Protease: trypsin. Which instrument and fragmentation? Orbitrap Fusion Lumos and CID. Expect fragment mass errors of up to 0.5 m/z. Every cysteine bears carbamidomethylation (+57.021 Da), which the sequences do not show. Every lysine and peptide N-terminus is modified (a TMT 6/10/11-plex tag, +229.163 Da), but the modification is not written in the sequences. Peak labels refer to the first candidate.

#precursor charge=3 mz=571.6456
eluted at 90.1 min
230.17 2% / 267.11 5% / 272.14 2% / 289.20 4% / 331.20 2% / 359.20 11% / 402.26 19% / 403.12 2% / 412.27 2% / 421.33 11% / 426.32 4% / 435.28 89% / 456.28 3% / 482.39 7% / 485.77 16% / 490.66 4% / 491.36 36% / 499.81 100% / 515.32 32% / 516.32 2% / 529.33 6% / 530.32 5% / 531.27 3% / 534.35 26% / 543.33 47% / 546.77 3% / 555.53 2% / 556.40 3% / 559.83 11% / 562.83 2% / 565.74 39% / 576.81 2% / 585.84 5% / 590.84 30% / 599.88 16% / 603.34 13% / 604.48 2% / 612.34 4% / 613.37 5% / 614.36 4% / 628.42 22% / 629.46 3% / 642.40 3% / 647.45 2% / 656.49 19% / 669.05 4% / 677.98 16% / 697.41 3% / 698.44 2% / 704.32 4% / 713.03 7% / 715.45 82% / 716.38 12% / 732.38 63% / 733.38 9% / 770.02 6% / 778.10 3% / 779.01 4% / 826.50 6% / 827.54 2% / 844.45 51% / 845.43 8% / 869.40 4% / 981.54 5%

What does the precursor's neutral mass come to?
(m/z − 1.00728) × 3 = 1711.915 Da.

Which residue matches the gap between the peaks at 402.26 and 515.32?
The spacing comes out at 113.06. That corresponds to leucine or isoleucine (L/I), residue mass 113.08.

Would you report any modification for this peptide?
None to report.

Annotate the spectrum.
289.20,y2
402.26,y3
515.32,y4
628.42,y5
715.45,y6
844.45,y7
981.54,y8
491.36,y8++
677.98,y11++
359.20,b1
456.28,b2
603.34,b3
732.38,b4
869.40,b5
435.28,b5++
499.81,b6++
543.33,b7++
599.88,b8++
656.49,b9++
713.03,b10++
770.02,b11++
697.41,y6-H2O
826.50,y7-H2O
534.35,b7-H2O++
590.84,b8-H2O++
331.20,a1
565.74,precursor-H2O+++
403.12,y3 isotope
516.32,y4 isotope
604.48,b3 isotope
716.38,y6 isotope
733.38,b4 isotope
827.54,y7-H2O isotope
845.43,y7 isotope

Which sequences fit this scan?
EPFEHESLLLNR - 0.99

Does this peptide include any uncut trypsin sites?
The peptide contains none.

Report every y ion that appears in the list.
y2, y3, y4, y5, y6, y7, y8 and y11.

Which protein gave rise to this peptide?
Helicase ARIP4 (RAD54L2, Q9Y4B4), residues 944 to 955.

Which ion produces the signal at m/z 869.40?
At m/z 869.40: b5, corresponding to the first 5 residues (EPFEH), charge 1+.